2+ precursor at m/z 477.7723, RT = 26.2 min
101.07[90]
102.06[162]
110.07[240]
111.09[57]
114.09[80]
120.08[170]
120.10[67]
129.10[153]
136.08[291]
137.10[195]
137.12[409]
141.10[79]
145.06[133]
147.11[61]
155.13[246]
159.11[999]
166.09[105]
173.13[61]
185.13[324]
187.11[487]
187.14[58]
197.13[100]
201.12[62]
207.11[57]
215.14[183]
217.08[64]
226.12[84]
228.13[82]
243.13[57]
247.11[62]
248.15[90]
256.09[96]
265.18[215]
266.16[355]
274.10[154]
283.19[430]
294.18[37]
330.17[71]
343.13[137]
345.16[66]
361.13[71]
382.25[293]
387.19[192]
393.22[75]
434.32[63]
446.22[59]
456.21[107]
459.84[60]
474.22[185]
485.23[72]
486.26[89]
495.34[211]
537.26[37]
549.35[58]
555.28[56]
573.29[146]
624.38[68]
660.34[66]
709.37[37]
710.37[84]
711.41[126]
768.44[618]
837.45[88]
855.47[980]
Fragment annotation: 159.11 is a2; 855.47 is y8; 768.44 is y7; 187.11 is b2; 283.19 is y2; 137.12 is y1-18; 266.16 is y2-17; 382.25 is y3; 155.13 is y1; 265.18 is y2-18; 495.34 is y4; 387.19 is GSEL internal; 215.14 is EL-28 internal; 102.06 is E immonium; 274.10 is GSE internal; 573.29 is b6; 145.06 is SG internal; 711.41 is y6; 256.09 is GSE-18 internal; 101.07 is Q immonium; 837.45 is y8-18; 226.12 is b3-18; 228.13 is VQ internal; 361.13 is SGSE internal; 330.17 is SEL internal; 624.38 is y5; 217.08 is SE internal; 243.13 is EL internal; 555.28 is b6-18
Proposed sequence: VSGSELVQK(+8) 0.99
Mods: a heavy SILAC label on K9
Chemical formula: C34[13C]6H71N9[15N]2O15
Share of listed intensity explained: 67%
Precursor neutral mass: 953.530 Da

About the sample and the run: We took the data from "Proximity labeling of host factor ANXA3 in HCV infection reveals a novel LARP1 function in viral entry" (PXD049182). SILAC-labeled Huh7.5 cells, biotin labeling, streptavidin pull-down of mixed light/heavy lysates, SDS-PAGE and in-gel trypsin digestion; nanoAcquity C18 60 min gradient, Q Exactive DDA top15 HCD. The proteins had been digested by trypsin. Instrument = Q Exactive; fragmentation = HCD.